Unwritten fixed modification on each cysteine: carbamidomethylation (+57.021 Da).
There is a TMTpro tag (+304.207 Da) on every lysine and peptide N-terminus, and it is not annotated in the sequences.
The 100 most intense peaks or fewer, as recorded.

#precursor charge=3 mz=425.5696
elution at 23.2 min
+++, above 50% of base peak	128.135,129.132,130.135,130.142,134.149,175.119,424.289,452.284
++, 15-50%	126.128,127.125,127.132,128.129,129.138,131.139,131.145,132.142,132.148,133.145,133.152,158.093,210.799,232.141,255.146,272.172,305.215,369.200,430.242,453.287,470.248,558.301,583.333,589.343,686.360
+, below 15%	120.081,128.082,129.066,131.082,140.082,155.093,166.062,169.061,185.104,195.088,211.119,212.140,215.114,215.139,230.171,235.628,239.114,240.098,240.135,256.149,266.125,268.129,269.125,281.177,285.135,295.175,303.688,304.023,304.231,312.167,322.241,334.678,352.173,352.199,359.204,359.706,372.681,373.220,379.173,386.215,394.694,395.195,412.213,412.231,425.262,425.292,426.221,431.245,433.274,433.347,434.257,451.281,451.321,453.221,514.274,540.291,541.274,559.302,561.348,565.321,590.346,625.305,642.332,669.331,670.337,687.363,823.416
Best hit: FHQQGTPR
Estimated confidence: 0.99
Competing matches: n/a
Mods: only the fixed ones | Elemental formula: C50[13C]7H88N16[15N]2O15 | Precursor error: +1.4 ppm | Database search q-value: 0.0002 | Measured neutral mass: 1273.687 Da
Annotated peaks: y1 +R 175.119 | y2 +P 272.172 | y3 +T 373.220 | y4 +G 430.242 | y5 +Q 558.301 | y6 +Q 686.360 | y7 +H 823.416 | y7²⁺ 412.213 | b1 +F 452.284 | b2 +H 589.343 | b2²⁺ 295.175 | b3²⁺ +Q 359.204 | y1-NH3 158.093 | y2-NH3 255.146 | y4-H2O 412.231 | y5-H2O 540.291 | y5-NH3 541.274 | y6-NH3 669.331 | y6-H2O²⁺ 334.678 | a2 561.348 | internal HQ 266.125 | immonium F 120.081 | intact tag 305.215 | reporter ion 126.128 | reporter ion 127.125 | reporter ion 127.132 | reporter ion 128.129 | reporter ion 128.135 | reporter ion 129.132 | reporter ion 129.138 | reporter ion 130.135 | reporter ion 130.142 | reporter ion 131.139 | reporter ion 131.145 | reporter ion 132.142 | reporter ion 132.148 | reporter ion 133.145 | reporter ion 133.152 | reporter ion 134.149 | y2-NH3+i 256.149 | b3²⁺+i 359.706 | y4+i 431.245 | b1+i 453.287 | y5+i 559.302 | b2+i 590.346 | y6-NH3+i 670.337 | y6+i 687.363

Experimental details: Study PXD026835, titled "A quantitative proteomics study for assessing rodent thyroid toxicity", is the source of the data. The sample under study is from Rattus norvegicus. The peptides come from proteins digested with trypsin. Instrument: Q Exactive HF; fragmentation: HCD.